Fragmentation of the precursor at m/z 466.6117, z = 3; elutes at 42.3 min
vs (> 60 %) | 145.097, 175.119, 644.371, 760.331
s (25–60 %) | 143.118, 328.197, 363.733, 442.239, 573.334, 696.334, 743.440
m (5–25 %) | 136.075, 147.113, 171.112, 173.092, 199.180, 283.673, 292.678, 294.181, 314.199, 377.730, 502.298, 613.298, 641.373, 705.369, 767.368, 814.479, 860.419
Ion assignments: 175.119 = y1+; 502.298 = y4+; 573.334 = y5+; 644.371 = y6+; 743.440 = y7+; 814.479 = y8+; 292.678 = b5++; 328.197 = b6++; 377.730 = b7++; 283.673 = b5-H2O++; 143.118 = int(GI-CO); 171.112 = int(GI)
Candidate sequences:
#1 RGIEKAVAAVVER [near certain]
Elemental formula: C60H108N20O18
Monoisotopic mass: 1396.8150 Da
Precursor error: -1.3 ppm
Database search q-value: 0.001
Neutral mass: 1396.813 Da
Order taken from the database: R1-K5, V10-E12

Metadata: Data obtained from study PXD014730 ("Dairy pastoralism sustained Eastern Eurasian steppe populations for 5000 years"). Recorded for this sample: organism: Homo sapiens (ancient); material: dental calculus; extract: demineralized, SP3 protein extraction. Proteolysis: trypsin. The measurements were made on Q Exactive.